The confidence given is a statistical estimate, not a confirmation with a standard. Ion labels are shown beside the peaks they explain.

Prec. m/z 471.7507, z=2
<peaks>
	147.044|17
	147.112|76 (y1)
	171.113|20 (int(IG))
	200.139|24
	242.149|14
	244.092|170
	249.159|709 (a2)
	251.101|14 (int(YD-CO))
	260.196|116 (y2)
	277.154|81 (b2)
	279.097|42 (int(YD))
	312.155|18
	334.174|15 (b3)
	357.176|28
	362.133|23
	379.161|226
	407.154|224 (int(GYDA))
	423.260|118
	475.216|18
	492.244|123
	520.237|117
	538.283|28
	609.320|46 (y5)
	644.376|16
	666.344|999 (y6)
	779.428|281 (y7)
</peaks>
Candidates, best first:
1. YIGYDALK 45%
2. YIDQYLK 40%
3. something else 15%
The evidence is split between these peptides.

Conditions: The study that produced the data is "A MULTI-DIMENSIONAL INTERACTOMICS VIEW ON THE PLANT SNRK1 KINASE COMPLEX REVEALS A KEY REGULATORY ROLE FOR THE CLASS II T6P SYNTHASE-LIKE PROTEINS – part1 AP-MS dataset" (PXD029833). This sample is of Arabidopsis thaliana origin. The proteins had been digested by trypsin.